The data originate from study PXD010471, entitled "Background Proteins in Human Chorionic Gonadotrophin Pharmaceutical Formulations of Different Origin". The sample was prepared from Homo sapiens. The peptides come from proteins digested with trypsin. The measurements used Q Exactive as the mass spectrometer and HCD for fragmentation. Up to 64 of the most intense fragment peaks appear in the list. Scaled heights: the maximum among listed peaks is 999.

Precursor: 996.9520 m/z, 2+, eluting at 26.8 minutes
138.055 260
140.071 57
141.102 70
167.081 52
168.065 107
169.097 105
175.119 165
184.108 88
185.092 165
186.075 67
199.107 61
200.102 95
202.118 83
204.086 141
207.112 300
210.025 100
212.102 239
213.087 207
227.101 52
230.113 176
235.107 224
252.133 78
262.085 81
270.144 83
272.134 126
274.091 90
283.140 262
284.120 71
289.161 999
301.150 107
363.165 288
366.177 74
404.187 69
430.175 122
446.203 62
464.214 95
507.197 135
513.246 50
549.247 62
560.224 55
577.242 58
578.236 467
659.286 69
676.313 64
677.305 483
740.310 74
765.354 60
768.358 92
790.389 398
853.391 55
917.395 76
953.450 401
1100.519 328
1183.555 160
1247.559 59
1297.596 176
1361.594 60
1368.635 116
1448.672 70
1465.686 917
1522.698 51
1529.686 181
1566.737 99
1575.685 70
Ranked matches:
  YAQTPANM[+15.9949]FYIVACDNR	99%
Modified residues: oxidation on M8 | Chemical formula: C87H129N23O27S2 | Calculated monoisotopic mass: 1991.8870 Da | Precursor error: +1.2 ppm | Intensity explained: 79% | Bond coverage: 14 of 16 | Species: Homo sapiens | Order taken from the database: Y1-A2, P5-A6
Annotated peaks: 289.161 [y2]; 1465.686 [y13-CH4SO]; 677.305 [y6]; 578.236 [y5]; 953.450 [y8]; 790.389 [y7]; 1100.519 [y9]; 207.112 [a2]; 363.165 [b3]; 283.140 [internal PAN]; 212.102 [internal QT-H2O]; 235.107 [b2]; 1529.686 [y13]; 1297.596 [y11-CH4SO]; 230.113 [internal QT]; 175.119 [y1]; 1183.555 [y10-CH4SO]; 507.197 [y4]; 272.134 [y2-NH3]; 430.175 [internal PANM[+15.9949]]; 1368.635 [y12-CH4SO]; 301.150 [internal AQT]; 169.097 [internal PA]; 1566.737 [y14-CH4SO]; 464.214 [b4]; 200.102 [internal AQ]; 202.118 [internal QT-CO]; 270.144 [internal TPA]; 262.085 [internal NM[+15.9949]]; 252.133 [internal TPA-H2O]; 740.310 [internal PANM[+15.9949]FY]; 141.102 [internal PA-CO]; 659.286 [y6-H2O]; 404.187 [y3]; 446.203 [b4-H2O]; 199.107 [internal TP]; 765.354 [y13^2+]; 1361.594 [y11]; 1247.559 [y10]; 577.242 [internal PANM[+15.9949]F]; 560.224 [y5-H2O]